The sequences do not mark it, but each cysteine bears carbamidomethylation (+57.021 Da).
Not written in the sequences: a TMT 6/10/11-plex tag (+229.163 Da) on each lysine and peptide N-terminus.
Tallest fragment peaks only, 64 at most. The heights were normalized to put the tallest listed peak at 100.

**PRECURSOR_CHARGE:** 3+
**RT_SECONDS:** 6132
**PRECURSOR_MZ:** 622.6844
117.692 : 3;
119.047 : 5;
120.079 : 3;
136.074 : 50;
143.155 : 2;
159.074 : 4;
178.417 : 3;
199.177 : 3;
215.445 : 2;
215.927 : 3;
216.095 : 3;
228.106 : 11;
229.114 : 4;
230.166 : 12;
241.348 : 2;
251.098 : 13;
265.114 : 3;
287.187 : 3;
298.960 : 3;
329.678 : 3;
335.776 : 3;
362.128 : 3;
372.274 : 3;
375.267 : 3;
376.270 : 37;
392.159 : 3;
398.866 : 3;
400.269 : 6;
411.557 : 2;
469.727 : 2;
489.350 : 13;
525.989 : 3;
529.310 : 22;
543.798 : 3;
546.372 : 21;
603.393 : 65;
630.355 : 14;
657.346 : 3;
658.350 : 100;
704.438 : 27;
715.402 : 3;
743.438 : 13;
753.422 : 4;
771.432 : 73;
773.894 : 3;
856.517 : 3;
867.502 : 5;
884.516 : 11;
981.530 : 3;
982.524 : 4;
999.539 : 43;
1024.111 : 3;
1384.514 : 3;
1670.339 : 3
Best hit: GLEELIDYTGGLK
Match probability: 99%
Modifications: only the fixed ones
Mass error: -12.7 ppm
Explained intensity: 85%
Cleavages seen: 12 of 12
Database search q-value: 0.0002
Protein: E3 ubiquitin-protein ligase RMND5A (Rmnd5a, Q80YQ8)
Residues: 28-40
Species: Mus musculus
Observed mass: 1865.031 Da
Order not fixed by the main ion series: none
Marked peaks: 658.350 [b4] | 771.432 [b5] | 603.393 [y4] | 136.074 [immonium Y] | 999.539 [b7] | 376.270 [y1] | 704.438 [y5] | 529.310 [b3] | 546.372 [y3] | 630.355 [a4] | 743.438 [a5] | 489.350 [y2] | 230.166 [whole tag] | 884.516 [b6] | 400.269 [b2] | 867.502 [y6] | 159.074 [internal-TG] | 753.422 [b5-18] | 982.524 [y7] | 229.114 [internal-ID] | 856.517 [a6] | 216.095 [internal-TGG] | 981.530 [b7-18] | 287.187 [b1] | 265.114 [internal-YT] | 372.274 [a2]

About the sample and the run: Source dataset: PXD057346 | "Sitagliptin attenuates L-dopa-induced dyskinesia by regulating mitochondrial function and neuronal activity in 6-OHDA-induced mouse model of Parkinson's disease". organism=Mus musculus. Experimental condition: run type: fraction series; material: striatum; mixed conditions: vehicle + L-dopa and sitagliptin + L-dopa; fraction: fraction 05. The peptides come from proteins digested with trypsin. Acquired on Orbitrap Exploris 240 with HCD.